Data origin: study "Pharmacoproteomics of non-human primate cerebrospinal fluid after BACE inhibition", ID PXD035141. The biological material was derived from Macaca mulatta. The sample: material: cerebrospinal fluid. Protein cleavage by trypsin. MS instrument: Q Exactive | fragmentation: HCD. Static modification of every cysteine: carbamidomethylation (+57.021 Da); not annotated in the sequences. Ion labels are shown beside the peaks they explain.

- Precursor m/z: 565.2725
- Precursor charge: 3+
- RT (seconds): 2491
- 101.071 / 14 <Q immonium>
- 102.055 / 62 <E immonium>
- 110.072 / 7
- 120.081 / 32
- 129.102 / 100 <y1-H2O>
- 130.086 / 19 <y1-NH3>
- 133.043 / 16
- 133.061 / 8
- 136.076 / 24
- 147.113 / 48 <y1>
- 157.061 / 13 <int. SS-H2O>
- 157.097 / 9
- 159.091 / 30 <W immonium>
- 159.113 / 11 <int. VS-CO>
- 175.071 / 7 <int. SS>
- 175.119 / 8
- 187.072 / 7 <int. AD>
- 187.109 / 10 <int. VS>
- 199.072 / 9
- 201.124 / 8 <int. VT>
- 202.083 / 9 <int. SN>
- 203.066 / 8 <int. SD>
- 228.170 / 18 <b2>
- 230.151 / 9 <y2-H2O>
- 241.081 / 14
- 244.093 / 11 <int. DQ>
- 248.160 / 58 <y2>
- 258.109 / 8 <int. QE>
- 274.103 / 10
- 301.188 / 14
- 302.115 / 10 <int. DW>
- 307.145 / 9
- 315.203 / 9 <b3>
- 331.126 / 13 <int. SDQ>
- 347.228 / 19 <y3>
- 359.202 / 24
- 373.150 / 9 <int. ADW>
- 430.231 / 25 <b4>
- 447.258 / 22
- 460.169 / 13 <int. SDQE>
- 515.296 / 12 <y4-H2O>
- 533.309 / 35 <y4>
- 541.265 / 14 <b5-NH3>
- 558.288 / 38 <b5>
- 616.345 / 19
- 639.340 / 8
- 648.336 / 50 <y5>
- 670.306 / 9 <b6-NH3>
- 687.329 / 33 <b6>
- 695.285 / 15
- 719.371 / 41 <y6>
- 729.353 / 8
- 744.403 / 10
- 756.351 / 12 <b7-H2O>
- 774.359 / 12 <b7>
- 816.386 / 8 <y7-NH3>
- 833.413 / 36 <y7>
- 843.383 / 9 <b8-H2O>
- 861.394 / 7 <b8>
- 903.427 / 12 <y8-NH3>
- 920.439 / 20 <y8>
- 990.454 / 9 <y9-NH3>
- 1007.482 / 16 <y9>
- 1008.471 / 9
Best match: KVSDQESSNADWVTK
Confidence in the match: 99%
Modified residues: none | Theoretical neutral mass: 1692.7955 Da | Precursor mass error: +0.1 ppm | Intensity explained: 77% | Bond coverage: 13 of 14 | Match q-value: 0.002 | Measured neutral mass: 1692.796 Da